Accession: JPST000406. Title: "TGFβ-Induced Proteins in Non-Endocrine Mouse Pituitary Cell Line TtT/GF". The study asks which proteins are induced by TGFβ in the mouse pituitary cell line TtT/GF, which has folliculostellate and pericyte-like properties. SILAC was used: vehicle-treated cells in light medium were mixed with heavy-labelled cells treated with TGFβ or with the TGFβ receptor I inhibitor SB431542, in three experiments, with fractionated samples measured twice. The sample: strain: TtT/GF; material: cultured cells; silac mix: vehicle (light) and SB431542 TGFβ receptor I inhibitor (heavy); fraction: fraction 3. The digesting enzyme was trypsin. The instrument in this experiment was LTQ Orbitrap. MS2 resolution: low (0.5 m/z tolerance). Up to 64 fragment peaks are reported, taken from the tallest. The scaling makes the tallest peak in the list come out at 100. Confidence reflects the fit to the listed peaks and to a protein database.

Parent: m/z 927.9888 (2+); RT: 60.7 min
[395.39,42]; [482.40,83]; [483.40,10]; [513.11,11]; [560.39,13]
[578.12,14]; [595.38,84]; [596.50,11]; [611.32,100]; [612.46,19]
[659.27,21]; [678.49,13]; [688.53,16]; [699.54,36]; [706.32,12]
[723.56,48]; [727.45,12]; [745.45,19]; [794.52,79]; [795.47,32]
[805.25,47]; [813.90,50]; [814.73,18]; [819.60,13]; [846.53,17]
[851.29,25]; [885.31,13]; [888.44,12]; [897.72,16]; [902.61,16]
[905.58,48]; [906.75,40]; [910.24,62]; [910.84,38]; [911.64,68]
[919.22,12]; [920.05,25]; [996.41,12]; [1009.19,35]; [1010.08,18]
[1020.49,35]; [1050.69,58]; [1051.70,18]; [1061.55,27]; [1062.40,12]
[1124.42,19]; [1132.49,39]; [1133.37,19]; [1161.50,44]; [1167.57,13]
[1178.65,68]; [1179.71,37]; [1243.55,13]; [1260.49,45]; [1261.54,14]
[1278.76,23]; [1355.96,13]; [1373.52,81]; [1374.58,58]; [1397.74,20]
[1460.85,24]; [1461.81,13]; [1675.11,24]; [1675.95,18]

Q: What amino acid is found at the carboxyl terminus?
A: Arginine (R)

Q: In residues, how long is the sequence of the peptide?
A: A total of 16 residues.

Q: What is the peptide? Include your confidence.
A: VFSDEVQQQAQLSTIR(+6.02) (very strong, 99%)

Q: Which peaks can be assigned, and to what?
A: {"y5": 595.38, "y4": 482.40, "b12": 1373.52, "y7": 794.52, "y10": 1178.65, "y9": 1050.69, "b12 isotope": 1374.58, "y6": 723.56, "b7 or y14++": 805.25, "b11": 1260.49, "y3": 395.39, "b10": 1132.49, "y10 isotope": 1179.71, "y7 isotope": 795.47, "b9": 1061.55, "b13": 1460.85, "b6-H2O": 659.27, "b10 isotope": 1133.37, "y9 isotope": 1051.70, "b11 isotope": 1261.54, "b5": 578.12, "b13 isotope": 1461.81, "b11-NH3": 1243.55, "b5-H2O": 560.39, "y6-NH3": 706.32, "p-H2O++": 919.22, "b9 isotope": 1062.40, "y5 isotope": 596.50, "y4 isotope": 483.40}